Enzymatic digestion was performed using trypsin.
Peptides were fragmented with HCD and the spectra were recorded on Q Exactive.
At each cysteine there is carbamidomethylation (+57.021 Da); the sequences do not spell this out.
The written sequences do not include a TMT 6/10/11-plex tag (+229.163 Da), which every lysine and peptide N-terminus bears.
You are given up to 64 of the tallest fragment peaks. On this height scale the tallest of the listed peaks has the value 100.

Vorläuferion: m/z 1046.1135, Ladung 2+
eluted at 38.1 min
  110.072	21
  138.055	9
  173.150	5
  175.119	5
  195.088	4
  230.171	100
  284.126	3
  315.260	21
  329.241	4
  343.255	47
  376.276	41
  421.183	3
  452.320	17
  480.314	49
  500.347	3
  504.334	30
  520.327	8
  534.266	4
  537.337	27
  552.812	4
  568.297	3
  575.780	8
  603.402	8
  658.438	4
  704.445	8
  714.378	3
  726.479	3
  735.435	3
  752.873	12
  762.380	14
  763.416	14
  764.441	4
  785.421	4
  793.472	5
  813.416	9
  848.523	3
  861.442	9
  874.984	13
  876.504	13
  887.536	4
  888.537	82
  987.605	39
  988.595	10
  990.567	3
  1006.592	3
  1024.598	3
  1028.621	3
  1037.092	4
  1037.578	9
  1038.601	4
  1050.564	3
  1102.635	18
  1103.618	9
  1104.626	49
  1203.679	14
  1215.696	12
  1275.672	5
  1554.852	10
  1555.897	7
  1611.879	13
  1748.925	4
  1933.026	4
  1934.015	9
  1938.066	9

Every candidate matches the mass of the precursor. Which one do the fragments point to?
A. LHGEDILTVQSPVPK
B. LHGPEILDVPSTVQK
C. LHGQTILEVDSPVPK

LHGPEILDVPSTVQK, listed as B. Matched b and y fragment ions: 5 for A, 17 for B and 5 for C.

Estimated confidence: near certain, 99%
Labelled peaks:
110.072	imm H
195.088	HG internal
230.171	cleaved tag
284.126	GPE internal
315.260	a1
343.255	b1
376.276	y1
421.183	HGPE internal
452.320	a2
480.314	b2
504.334	y2
537.337	b3
552.812	b8^2+
568.297	PEILD internal
603.402	y3
704.445	y4
735.435	a5
763.416	b5
848.523	a6
874.984	y14^2+
876.504	b6
888.537	y6
987.605	y7
1037.092	precursor-H2O^2+
1102.635	y8
1104.626	b8
1203.679	b9
1215.696	y9